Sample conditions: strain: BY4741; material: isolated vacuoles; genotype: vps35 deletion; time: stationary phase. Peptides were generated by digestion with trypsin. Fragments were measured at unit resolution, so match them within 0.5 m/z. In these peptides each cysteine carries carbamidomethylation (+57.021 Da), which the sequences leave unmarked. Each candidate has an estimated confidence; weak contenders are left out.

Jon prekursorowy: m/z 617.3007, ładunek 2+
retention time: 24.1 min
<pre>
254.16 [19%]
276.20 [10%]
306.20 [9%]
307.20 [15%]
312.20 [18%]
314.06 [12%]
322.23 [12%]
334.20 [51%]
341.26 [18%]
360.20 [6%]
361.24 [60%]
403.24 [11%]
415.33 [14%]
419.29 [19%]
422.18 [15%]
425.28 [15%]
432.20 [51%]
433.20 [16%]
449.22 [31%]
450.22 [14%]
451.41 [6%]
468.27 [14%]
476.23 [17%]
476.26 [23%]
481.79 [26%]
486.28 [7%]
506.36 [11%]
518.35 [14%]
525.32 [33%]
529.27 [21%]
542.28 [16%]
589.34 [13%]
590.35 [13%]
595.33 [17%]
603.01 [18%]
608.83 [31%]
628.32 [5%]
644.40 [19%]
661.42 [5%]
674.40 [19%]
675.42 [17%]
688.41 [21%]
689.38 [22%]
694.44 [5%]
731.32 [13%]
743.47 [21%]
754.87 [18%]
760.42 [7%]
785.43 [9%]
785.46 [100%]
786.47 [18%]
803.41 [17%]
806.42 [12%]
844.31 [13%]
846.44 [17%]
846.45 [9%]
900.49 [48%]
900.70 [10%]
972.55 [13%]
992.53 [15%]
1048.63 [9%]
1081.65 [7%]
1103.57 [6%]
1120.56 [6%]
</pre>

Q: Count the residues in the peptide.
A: 9 amino acid residues.

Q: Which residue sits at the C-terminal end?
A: The residue is arginine (R).

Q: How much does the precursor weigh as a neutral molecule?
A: Evaluating 2 × (m/z − 1.00728) gives 1232.587 Da.

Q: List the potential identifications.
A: WFDPVLDWR (strong)

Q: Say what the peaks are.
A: 361.24: y2, 476.26: y3, 589.34: y4, 688.41: y5, 785.46: y6, 900.49: y7, 334.20: b2, 449.22: b3, 628.32: b5-NH3, 306.20: a2, 786.47: y6 iso1

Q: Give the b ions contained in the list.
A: b2 and b3.

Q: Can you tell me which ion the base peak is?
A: For m/z 785.46, the assignment is y6: the last 6 residues (PVLDWR), charge 1+.

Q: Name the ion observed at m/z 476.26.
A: Peak m/z 476.26 -> y3: the last 3 residues (DWR), charge 1+.

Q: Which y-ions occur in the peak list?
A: y2, y3, y4, y5, y6 and y7.